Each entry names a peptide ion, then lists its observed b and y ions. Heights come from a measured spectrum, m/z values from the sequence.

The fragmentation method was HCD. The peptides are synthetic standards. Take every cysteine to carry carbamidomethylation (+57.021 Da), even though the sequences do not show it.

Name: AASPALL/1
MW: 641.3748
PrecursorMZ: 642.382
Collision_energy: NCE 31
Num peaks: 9
143.081 10 b2+
230.114 11 b3+
245.186 35 y2+
316.223 9 y3+
327.166 12 b4+
398.203 41 b5+
413.276 100 y4+
500.308 10 y5+
511.287 22 b6+

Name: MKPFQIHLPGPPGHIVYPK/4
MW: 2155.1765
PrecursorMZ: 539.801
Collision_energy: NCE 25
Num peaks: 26
147.113 2 y1+
244.166 4 y2+
260.143 12 b2+
378.724 1 y6++
387.885 4 y11+++
407.229 1 y3+
441.736 5 b7++
498.278 6 b8++
504.287 7 y9++
506.297 2 y4+
550.969 1 b15+++
575.315 1 b10++
581.324 31 y11++
600.670 2 y16+++
619.381 2 y5+
633.021 100 y17+++
637.866 4 y12++
638.347 2 b17+++
675.719 2 y18+++
706.396 2 y13++
762.938 2 y14++
826.967 2 y15++
882.465 2 b7+
910.515 4 y8+
995.549 1 b8+
1161.641 4 y11+

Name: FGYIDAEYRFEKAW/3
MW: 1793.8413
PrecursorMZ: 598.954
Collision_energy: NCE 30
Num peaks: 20
205.097 100 y1+
276.134 42 y2+
368.160 40 b3+
404.229 14 y3+
481.245 1 b4+
500.256 11 y7++
533.272 2 y4+
564.777 6 y8++
596.271 1 b5+
600.296 30 y9++
657.809 74 y10++
680.340 3 y5+
714.351 58 y11++
795.883 30 y12++
824.394 51 y13++
836.441 3 y6+
999.505 7 y7+
1128.547 6 y8+
1199.584 6 y9+
1314.611 12 y10+

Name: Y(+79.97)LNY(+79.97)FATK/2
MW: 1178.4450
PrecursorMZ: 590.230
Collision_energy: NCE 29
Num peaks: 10
147.113 28 y1+
248.160 14 y2+
319.198 6 y3+
357.121 7 b2+
466.266 28 y4+
468.715 14 y7++
709.296 30 y5+
714.194 13 b4+
823.339 100 y6+
936.423 6 y7+

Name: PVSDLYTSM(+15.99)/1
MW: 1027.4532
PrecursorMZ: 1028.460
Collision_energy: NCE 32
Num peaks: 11
166.053 14 y1+
197.128 19 b2+
253.085 23 y2+
284.160 17 b3+
354.133 13 y3+
399.187 100 b4+
512.271 50 b5+
517.196 10 y4+
675.335 23 b6+
776.383 11 b7+
863.415 3 b8+

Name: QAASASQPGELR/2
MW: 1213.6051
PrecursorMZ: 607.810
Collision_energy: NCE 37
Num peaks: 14
175.119 18 y1+
200.103 21 b2+
271.140 13 b3+
288.203 31 y2+
358.172 2 b4+
417.246 1 y3+
474.267 5 y4+
571.320 100 y5+
699.378 14 y6+
786.410 52 y7+
857.448 30 y8+
944.480 41 y9+
1015.517 52 y10+
1086.554 9 y11+

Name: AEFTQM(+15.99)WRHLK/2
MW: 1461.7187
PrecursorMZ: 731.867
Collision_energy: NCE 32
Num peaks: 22
147.113 35 y1+
201.087 100 b2+
260.197 40 y2+
348.155 27 b3+
397.256 31 y3+
449.203 15 b4+
507.769 10 y7++
553.357 35 y4+
558.293 27 y8++
577.262 7 b5+
602.272 49 b9++
631.827 57 y9++
658.814 26 b10++
696.348 14 y10++
739.436 59 y5+
886.472 30 y6+
1014.530 26 y7+
1066.477 26 b8+
1115.578 24 y8+
1203.536 17 b9+
1262.646 16 y9+
1316.620 6 b10+

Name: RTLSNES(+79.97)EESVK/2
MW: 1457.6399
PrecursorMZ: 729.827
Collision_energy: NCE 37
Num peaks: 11
147.113 100 y1+
246.181 37 y2+
258.156 4 b2+
333.213 42 y3+
371.240 14 b3+
458.272 12 b4+
462.256 19 y4+
572.315 26 b5+
591.298 8 y5+
701.358 27 b6+
1126.441 4 b9+